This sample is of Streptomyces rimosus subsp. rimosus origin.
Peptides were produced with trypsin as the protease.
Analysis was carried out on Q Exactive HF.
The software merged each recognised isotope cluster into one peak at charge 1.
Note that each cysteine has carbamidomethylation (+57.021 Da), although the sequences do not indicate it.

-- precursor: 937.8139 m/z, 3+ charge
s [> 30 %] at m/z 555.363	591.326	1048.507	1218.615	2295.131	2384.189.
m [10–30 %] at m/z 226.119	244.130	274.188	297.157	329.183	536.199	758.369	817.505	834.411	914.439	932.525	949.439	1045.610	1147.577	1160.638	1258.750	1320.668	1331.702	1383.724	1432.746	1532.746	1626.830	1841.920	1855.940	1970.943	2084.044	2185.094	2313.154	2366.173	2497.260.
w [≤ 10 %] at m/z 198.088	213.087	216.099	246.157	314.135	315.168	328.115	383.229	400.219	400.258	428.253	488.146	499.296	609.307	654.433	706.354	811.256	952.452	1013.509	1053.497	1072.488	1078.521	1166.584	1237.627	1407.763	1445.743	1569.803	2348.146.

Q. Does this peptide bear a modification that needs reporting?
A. No, nothing to report.

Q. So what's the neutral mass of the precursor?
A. Evaluating 3 × (m/z − 1.00728) gives 2810.420 Da.

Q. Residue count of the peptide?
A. Residue count: 27.

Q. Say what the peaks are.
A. y5 = 591.326, y6 = 706.354, y7 = 834.411, y8 = 949.439, y9 = 1048.507, y10 = 1147.577, y11 = 1218.615, y12 = 1331.702, y13 = 1432.746, y14 = 1569.803, y15 = 1626.830, y17 = 1841.920, y19 = 2084.044, y20 = 2185.094, y21 = 2313.154, y22 = 2384.189, y23 = 2497.260, b3 = 244.130, b4 = 315.168, b5 = 428.253, y21-H2O = 2295.131, y22-H2O = 2366.173, b3-H2O = 226.119, b4-H2O = 297.157, a5 = 400.258, internal SQ-H2O = 198.088, internal DP = 213.087, internal SQ = 216.099, internal DPT = 314.135, internal GSAL = 329.183

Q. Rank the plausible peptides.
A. VGSALAQTLESQGHTIAVVDQDPTAFR
Confidence: 99%
Runners-up: none

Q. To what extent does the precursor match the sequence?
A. Theoretical m/z = 937.8139, thus error = 0.0 ppm.